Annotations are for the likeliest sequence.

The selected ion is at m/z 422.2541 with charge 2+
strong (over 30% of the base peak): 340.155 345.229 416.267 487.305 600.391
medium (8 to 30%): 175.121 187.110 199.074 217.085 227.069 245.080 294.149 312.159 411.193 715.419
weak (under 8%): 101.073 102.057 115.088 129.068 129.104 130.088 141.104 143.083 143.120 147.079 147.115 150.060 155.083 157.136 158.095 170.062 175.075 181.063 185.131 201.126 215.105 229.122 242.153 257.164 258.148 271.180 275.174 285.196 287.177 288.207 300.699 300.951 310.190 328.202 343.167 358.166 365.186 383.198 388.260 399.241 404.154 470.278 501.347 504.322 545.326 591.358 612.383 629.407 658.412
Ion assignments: 187.11 a2; 629.41 y5; 147.12 y1; 612.38 y5-NH3; 129.10 y1-H2O; 215.11 b2; 258.15 y2-NH3; 501.35 y4; 275.17 y2; 101.07 imm Q; 388.26 y3; 257.16 y2-H2O; 130.09 y1-NH3; 343.17 b3
Assignment: DVQLIQK (probable, 90%)
PTMs: none
Chemical formula: C37H66N10O12
Calculated mass: 842.4862 Da
Mass error: +8.9 ppm
Share of listed intensity explained: 10%
Backbone bonds with an ion: 5 of 6
Precursor neutral mass: 842.494 Da
Stretches of unproven order: D1-V2
Probable second peptide in the scan: EDLAAGIR/2 at m/z 422.74, with 175.12 y1; 245.08 b2; 288.21 y2; 345.23 y3; 358.17 b3; 416.27 y4; 487.31 y5; 600.39 y6; 715.42 y7

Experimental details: Conditions of this sample: material: bacterial cells; medium: meat simulation medium; time: exponential growth phase. Peptides were produced with trypsin as the protease. Instrument: Q Exactive HF-X, HCD.